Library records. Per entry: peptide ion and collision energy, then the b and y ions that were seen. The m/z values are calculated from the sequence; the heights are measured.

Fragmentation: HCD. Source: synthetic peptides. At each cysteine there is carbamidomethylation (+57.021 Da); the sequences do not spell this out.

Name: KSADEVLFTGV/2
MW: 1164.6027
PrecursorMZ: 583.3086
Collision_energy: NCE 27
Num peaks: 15
118.09 23 y1
175.11 81 y2
276.16 58 y3
372.20 7 b7++
402.20 5 b4
423.22 15 y4
445.73 4 b8++
496.26 10 b9++
531.24 7 b5
536.31 4 y5
630.31 41 b6
743.39 100 b7
890.46 89 b8
991.51 62 b9
1048.53 29 b10

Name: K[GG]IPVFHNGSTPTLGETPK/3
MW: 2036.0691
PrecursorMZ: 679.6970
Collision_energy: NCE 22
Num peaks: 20
244.17 2 y2
345.21 1 y3
356.23 22 b2
418.74 2 b6++
421.73 4 y8++
475.76 2 b7++
504.27 1 b8++
531.28 1 y5
547.79 1 b9++
598.31 5 b10++
669.84 3 y13++
743.37 3 y14++
792.90 1 y15++
841.43 100 y16++
897.46 1 b16++
897.97 2 y17++
943.51 2 y9
1087.56 2 y11
1195.62 1 b10
1201.61 3 y12

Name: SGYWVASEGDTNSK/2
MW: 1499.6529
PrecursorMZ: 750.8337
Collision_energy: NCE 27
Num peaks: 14
234.14 3 y2
308.12 20 b3
348.19 3 y3
449.24 7 y4
494.20 29 b4
564.26 3 y5
593.27 19 b5
597.28 5 y11++
621.28 17 y6
664.31 8 b6
837.36 41 y8
908.40 100 y9
1007.46 47 y10
1193.54 13 y11

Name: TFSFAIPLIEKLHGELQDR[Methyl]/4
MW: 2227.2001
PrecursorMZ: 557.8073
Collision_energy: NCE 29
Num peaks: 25
189.13 3 y1
249.12 13 b2
336.16 2 b3
432.22 1 y3
434.72 2 y7++
491.26 1 y8++
521.29 37 y13+++
545.30 2 y4
554.26 2 b5
555.31 3 y9++
558.99 4 y14+++
619.83 6 y10++
631.69 1 y16+++
660.70 3 y17+++
667.34 1 b6
676.37 15 y11++
731.37 7 y6
732.91 9 y12++
781.44 100 y13++
837.98 5 y14++
868.43 6 y7
873.50 10 y15++
981.51 4 y8
1109.61 1 y9
1238.65 1 y10

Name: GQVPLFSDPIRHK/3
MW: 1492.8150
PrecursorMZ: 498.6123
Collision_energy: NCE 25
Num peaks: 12
147.11 1 y1
186.09 50 b2
285.16 12 b3
325.71 2 y5++
500.27 4 y8++
556.81 3 y9++
605.34 100 y10++
605.83 77 b11++
650.41 9 y5
654.87 27 y11++
852.47 2 y7
999.54 3 y8

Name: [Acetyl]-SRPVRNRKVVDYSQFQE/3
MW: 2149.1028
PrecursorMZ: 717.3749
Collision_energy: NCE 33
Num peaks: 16
148.06 15 y1
286.15 21 b2
376.71 2 b6++
383.20 2 b3
423.19 9 y3
454.76 3 b7++
482.27 2 b4
518.81 3 b8++
568.34 4 b9++
617.88 9 b10++
675.39 100 b11++
756.92 9 b12++
800.44 23 b13++
864.47 46 b14++
932.99 6 y15++
938.00 18 b15++

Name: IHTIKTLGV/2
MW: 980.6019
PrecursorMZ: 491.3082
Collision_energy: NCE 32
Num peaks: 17
118.09 7 y1
175.11 16 y2
251.15 100 b2
288.19 5 y3
347.72 7 b6++
352.20 14 b3
389.24 8 y4
404.26 2 b7++
432.77 7 b8++
434.77 95 y8++
465.28 3 b4
517.33 23 y5
630.42 22 y6
694.42 6 b6
731.47 45 y7
807.51 1 b7
868.53 4 y8

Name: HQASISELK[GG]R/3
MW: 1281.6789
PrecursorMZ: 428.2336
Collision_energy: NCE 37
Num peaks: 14
175.12 92 y1
212.60 2 b4++
265.67 3 y3++
266.12 87 b2
337.16 30 b3
417.26 71 y2
424.19 82 b4
509.29 13 y8++
530.34 100 y3
537.28 12 b5
624.31 10 b6
659.38 58 y4
746.42 75 y5
753.35 4 b7

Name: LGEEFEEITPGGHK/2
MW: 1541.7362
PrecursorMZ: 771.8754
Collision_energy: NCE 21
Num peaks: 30
147.11 5 y1
171.11 5 b2
284.17 3 y2
300.16 12 b3
341.19 2 y3
398.21 3 y4
429.20 28 b4
495.27 100 y5
557.78 3 y10++
576.27 20 b5
596.32 74 y6
622.30 16 y11++
686.82 21 y12++
698.82 3 b13++
705.31 18 b6
709.40 34 y7
715.33 28 y13++
834.35 27 b7
838.44 43 y8
947.44 30 b8
967.48 47 y9
1048.48 34 b9
1114.55 37 y10
1145.54 2 b10
1202.56 1 b11
1243.60 8 y11
1259.58 3 b12
1372.64 1 y12
1396.64 6 b13
1429.66 2 y13

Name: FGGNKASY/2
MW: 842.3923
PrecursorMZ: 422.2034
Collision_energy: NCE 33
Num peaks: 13
182.08 91 y1
205.10 57 b2
262.12 11 b3
269.11 37 y2
331.67 2 b7++
376.16 11 b4
468.25 34 y4
504.26 7 b5
575.29 16 b6
582.29 9 y5
639.31 27 y6
662.33 13 b7
696.33 100 y7